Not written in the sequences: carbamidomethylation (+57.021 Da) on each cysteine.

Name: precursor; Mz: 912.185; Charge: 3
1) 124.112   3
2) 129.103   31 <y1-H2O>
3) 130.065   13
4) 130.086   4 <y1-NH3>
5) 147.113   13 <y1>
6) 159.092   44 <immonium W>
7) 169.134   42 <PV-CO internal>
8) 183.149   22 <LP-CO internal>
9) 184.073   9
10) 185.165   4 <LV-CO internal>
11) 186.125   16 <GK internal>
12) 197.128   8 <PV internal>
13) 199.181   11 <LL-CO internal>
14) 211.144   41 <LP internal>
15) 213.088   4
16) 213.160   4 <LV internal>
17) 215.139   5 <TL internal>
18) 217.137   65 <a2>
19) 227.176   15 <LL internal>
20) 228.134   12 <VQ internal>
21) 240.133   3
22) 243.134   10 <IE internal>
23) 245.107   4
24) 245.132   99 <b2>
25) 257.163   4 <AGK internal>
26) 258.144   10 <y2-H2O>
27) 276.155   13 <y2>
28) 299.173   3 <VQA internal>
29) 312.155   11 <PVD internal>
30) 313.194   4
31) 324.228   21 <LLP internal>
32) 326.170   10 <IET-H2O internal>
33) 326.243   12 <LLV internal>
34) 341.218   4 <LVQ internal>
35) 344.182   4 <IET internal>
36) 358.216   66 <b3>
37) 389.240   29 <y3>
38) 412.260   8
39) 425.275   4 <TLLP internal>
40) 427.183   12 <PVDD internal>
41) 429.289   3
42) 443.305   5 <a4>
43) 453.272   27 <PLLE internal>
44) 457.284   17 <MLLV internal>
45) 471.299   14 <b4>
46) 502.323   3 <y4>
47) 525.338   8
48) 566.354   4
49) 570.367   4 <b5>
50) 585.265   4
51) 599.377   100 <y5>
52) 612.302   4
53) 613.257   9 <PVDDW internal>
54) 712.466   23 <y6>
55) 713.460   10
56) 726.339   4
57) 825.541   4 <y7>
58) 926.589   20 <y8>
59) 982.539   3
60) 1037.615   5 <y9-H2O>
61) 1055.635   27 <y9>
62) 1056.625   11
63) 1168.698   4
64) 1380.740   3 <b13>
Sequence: IMLLVQAGKPVDDWIETLLPLLEK (almost certain)
Matched intensity: 90% | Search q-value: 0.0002 | From protein: 6-phosphogluconate dehydrogenase, decarboxylating (ppm-2, Q7SFZ4) | Residues: 73-96 | Taxon: Neurospora crassa | Neutral mass: 2733.533 Da | Residues the ladder does not order: I1-M2, Q6-D13, W14-I15

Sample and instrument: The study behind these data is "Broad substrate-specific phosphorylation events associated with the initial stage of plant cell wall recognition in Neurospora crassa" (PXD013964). Sample species: Neurospora crassa. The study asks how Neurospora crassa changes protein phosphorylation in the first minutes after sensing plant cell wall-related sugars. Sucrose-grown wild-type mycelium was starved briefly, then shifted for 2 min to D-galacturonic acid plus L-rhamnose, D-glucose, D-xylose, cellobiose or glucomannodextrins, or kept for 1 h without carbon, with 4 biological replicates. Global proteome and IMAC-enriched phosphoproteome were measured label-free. Sample details: strain: FGSC 2489; genotype: wild type; medium: Vogel's salts, pre-grown on 2% sucrose; treatment: D-galacturonic acid + L-rhamnose; dose: 1 mM each; time: 2 minute. The enzyme used for digestion was trypsin. Measurements were performed with Q Exactive as the instrument.